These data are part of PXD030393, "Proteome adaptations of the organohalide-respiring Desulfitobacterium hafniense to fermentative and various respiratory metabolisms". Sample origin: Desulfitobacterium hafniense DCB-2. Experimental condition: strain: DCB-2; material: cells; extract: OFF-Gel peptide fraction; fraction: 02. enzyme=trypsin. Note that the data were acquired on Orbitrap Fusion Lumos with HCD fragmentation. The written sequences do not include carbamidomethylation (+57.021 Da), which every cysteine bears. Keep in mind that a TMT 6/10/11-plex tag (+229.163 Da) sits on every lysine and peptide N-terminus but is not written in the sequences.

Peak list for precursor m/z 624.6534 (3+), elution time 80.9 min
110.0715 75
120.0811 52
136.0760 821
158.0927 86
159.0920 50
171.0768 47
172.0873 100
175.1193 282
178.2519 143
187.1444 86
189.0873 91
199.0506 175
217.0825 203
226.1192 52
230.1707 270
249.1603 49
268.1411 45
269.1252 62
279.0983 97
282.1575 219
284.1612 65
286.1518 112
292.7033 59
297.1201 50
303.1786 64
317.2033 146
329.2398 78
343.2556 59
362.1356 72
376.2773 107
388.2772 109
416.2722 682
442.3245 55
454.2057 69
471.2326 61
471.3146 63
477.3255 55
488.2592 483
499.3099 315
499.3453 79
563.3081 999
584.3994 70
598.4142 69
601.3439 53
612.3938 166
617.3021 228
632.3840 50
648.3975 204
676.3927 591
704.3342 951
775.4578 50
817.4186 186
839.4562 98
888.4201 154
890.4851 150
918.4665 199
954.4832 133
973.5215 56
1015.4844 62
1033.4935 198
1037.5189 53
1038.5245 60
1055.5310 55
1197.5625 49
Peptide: SVM(ox)IYDTLSEGQQR (prob. 99%)
Modified residues: oxidation on M3
Elemental formula: C76[13C]4H131N20[15N]O28S
Theoretical neutral mass: 1870.9298 Da
Precursor mass error: +4.6 ppm
Intensity explained: 77%
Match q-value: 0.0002
From protein: ABC transporter related (Dhaf_4732, B8FYX5)
Residues: 251-264
Precursor neutral mass: 1870.938 Da
Residues whose order the peaks leave open: G11-Q12
Marked peaks:
136.0760: immonium Y
158.0927: y1-NH3
175.1193: y1
189.0873: DT-CO internal
217.0825: DT internal
230.1707: whole tag
279.0983: YD internal
286.1518: y2-NH3
303.1786: y2
317.2033: b1
388.2772: a2
416.2722: b2
471.2326: y4-NH3
488.2592: y4
499.3099: b3-CH4SO
563.3081: b3
612.3938: b4-CH4SO
617.3021: y5
648.3975: a4
676.3927: b4
704.3342: y6
775.4578: b5-CH4SO
817.4186: y7
839.4562: b5
890.4851: b6-CH4SO
918.4665: y8
954.4832: b6
1015.4844: y9-H2O
1033.4935: y9
1037.5189: b7-H2O
1038.5245: b7-H2O+i
1055.5310: b7